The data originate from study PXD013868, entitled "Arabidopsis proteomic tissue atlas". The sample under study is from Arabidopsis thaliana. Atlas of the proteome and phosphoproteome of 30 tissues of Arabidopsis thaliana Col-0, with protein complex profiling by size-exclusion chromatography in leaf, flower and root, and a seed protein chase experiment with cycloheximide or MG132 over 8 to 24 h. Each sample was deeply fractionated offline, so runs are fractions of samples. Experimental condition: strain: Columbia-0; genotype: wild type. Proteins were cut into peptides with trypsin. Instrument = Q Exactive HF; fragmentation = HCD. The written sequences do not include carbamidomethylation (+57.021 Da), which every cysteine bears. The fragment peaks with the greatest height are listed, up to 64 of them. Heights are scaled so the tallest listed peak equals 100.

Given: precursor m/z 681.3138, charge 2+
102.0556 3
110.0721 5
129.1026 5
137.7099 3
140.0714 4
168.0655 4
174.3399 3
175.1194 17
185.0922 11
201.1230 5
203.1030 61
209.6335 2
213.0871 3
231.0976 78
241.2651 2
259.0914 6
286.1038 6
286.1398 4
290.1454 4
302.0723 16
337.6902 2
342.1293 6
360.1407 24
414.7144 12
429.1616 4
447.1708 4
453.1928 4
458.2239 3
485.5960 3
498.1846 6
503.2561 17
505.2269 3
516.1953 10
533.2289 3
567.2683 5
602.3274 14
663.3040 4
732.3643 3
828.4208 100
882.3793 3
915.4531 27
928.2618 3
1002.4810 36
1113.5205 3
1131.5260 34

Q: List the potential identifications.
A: {"TEESSPEVNVDR": "near certain"}

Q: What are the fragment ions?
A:
102.0556  immonium E
175.1194  y1
185.0922  internal-SP
203.1030  a2
213.0871  b2-H2O
231.0976  b2
259.0914  internal-EE
290.1454  y2
342.1293  b3-H2O
360.1407  b3
414.7144  y7^2+
429.1616  b4-H2O
447.1708  b4
458.2239  y8^2+
503.2561  y4
516.1953  b5-H2O
602.3274  y5
828.4208  y7
915.4531  y8
1002.4810  y9
1113.5205  y10-H2O
1131.5260  y10

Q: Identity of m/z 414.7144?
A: m/z 414.7144 is assigned as y7^2+, that is, the last 7 residues (PEVNVDR), charge 2+.

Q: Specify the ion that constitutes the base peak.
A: The signal at m/z 828.4208 is annotated y7: the last 7 residues (PEVNVDR), charge 1+.